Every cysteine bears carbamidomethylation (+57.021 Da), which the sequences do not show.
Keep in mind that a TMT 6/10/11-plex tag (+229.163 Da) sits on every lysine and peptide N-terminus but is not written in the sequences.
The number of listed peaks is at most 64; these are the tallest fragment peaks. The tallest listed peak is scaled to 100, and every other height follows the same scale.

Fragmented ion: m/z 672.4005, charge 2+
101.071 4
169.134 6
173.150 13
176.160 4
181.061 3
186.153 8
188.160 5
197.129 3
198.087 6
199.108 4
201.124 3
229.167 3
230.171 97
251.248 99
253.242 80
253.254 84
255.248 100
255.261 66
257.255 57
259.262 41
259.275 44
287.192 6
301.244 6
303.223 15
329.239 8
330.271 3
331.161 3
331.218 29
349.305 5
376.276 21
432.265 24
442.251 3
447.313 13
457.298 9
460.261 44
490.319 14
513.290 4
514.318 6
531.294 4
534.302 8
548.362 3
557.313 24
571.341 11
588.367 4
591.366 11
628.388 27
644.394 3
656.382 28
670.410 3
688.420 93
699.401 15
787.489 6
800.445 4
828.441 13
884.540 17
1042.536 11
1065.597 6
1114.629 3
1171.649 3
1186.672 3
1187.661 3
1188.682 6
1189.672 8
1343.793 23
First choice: TEPVPTNK (0.99)
Theoretical neutral mass: 1342.7862 Da | Bonds covered: 7 of 7 | From protein: Niemann-Pick C1 protein (MGAL_10B056956, A0A8B6FCZ5) | Species: Mytilus galloprovincialis | Measured neutral mass: 1342.786 Da | Order not fixed by the main ion series: none
Labelled peaks: tag ion at 230.171 | a1 at 303.223 | b1 at 331.218 | y1 at 376.276 | a2 at 432.265 | b2-H2O at 442.251 | b2 at 460.261 | y2 at 490.319 | b3 at 557.313 | y3 at 591.366 | a4 at 628.388 | b4 at 656.382 | y4-H2O at 670.410 | y4 at 688.420 | y5 at 787.489 | y6 at 884.540 | precursor at 1343.793

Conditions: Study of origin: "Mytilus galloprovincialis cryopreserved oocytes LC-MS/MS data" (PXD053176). This one is from Mytilus galloprovincialis. Recorded for this sample: material: oocytes; multiplexed conditions: seawater control, DMSO 1.5 M, ethylene glycol 1.5 M, each cryoprotectant with flash freezing or monitored slow freezing; fraction: 4. The proteins were cleaved with trypsin. MS instrument: LTQ Orbitrap Elite.